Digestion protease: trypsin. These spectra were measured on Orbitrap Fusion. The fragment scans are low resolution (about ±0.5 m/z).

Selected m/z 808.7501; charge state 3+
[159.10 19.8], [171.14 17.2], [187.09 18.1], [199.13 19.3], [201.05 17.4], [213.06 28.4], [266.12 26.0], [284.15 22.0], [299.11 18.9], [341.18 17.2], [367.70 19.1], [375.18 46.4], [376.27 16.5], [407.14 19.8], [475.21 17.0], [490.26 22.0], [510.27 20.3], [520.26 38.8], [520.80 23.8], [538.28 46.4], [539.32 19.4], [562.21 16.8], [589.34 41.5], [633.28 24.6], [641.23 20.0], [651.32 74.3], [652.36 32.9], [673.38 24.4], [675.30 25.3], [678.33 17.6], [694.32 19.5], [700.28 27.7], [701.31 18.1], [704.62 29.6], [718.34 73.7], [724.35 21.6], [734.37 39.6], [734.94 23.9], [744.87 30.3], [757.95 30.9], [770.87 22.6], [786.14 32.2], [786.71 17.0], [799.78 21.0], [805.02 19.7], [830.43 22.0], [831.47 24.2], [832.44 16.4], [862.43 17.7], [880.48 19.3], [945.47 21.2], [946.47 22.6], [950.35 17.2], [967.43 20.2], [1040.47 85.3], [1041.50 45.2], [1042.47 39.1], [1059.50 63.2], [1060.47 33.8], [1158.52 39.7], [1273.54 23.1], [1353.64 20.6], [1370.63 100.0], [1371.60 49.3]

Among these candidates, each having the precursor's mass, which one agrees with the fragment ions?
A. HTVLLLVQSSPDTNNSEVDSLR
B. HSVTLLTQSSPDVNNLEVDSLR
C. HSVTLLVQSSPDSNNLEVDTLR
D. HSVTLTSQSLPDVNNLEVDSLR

Pick B, HSVTLLTQSSPDVNNLEVDSLR. Looking at matched b and y ions, we get 7 for A, 16 for B, 4 for C and 13 for D.

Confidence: 0.99
Explained peaks:
| m/z | ion |
|---|---|
| 375.18 | y3 |
| 490.26 | y4 |
| 589.34 | y5 |
| 718.34 | y6 |
| 831.47 | y7 |
| 945.47 | y8 |
| 1059.50 | y9 |
| 1158.52 | y10 |
| 1273.54 | y11 |
| 1370.63 | y12 |
| 213.06 | b4^2 |
| 538.28 | b5 |
| 651.32 | b6 |
| 880.48 | b8 |
| 967.43 | b9 |
| 700.28 | y6-18 |
| 1353.64 | y12-17 |
| 407.14 | b4-18 |
| 520.26 | b5-18 |
| 633.28 | b6-18 |
| 734.37 | b7-18 |
| 862.43 | b8-18 |
| 510.27 | a5 |
| 724.35 | a7 |
| 376.27 | y3 iso1 |
| 539.32 | b5 iso1 |
| 652.36 | b6 iso1 |
| 832.44 | y7 iso1 |
| 1060.47 | y9 iso1 |
| 1371.60 | y12 iso1 |